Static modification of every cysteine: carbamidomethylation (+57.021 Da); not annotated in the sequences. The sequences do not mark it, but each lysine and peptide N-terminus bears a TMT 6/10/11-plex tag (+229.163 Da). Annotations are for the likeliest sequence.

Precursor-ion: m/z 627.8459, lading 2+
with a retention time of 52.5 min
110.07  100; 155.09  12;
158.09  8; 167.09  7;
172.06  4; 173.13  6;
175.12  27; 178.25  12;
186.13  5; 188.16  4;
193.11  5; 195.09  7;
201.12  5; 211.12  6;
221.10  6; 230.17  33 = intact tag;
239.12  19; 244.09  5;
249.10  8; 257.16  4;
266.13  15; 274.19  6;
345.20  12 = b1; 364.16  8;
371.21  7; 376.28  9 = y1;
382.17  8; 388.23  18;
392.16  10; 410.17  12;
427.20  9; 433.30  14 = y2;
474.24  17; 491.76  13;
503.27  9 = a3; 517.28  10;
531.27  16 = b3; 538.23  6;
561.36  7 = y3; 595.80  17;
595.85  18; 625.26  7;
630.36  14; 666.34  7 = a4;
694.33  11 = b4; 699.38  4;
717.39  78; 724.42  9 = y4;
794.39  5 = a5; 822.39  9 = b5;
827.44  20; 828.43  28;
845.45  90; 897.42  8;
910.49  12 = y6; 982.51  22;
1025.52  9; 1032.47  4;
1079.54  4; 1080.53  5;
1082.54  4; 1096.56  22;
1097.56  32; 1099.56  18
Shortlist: {"DGEYQGK": "90%"}
Mods: only the fixed ones; Elemental formula: C49[13C]8H89N11[15N]2O18; Calculated monoisotopic mass: 1253.6658 Da; Error: +9.1 ppm; Share of listed intensity explained: 16%; Cleavages seen: 5 of 6; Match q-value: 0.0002

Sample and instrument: Source organism: Desulfitobacterium hafniense DCB-2. Sample conditions: strain: DCB-2; material: cells; extract: OFF-Gel peptide fraction; fraction: 01. The proteins underwent trypsin digestion. The peptide ions were fragmented by HCD; the mass spectrometer was Orbitrap Fusion Lumos.